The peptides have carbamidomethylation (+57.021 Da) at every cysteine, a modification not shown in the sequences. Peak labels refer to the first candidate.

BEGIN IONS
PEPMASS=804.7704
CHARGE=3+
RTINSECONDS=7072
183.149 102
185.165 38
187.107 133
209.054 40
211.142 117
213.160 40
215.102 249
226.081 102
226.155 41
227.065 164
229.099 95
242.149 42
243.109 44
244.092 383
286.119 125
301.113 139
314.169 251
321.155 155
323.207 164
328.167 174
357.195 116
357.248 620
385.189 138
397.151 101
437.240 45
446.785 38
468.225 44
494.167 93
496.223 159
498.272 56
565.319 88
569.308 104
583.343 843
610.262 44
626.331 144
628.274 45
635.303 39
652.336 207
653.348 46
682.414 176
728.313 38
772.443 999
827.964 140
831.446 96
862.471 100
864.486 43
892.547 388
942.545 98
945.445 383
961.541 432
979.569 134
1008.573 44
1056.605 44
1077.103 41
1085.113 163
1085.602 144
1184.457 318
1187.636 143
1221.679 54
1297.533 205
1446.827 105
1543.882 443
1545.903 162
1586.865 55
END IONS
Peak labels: 357.248 is y3, 583.343 is y5, 682.414 is y6, 892.547 is y8, 979.569 is y9, 1221.679 is y11, 1446.827 is y13, 1543.882 is y14, 772.443 is y14 2+, 942.545 is y17 2+, 1056.605 is y19 2+, 1085.113 is y20 2+, 244.092 is b2, 301.113 is b3, 628.274 is b6, 827.964 is y15-NH3 2+, 226.081 is b2-H2O, 227.065 is b2-NH3, 610.262 is b6-H2O, 183.149 is int PI-CO, 185.165 is int VL-CO, 211.142 is int PI, 213.160 is int VL, 226.155 is int PK, 229.099 is int PM, 242.149 is int LQ, 243.109 is int NQ, 286.119 is int GPM, 323.207 is int PPK, 328.167 is int PMV, 385.189 is int GPMV, 437.240 is int PEPL, 569.308 is int PMVLQ, 652.336 is int PPKNQS
Assignment: DQGPMVLQPPKNQSPIVPEPLK
Estimated confidence: 0.99
Other possibilities: none
Elemental formula: C108H178N28O32S
Monoisotopic mass: 2411.2883 Da
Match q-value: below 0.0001
Precursor neutral mass: 2411.289 Da

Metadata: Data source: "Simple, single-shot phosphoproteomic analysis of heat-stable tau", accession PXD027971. The study's record names Macaca mulatta and Rattus norvegicus. The sample: material: dorsolateral prefrontal cortex; time: 7 years of age; age group: young; extract: heat-stable fraction, total lysate (unenriched). Proteins were digested with trypsin. MS instrument: Q Exactive.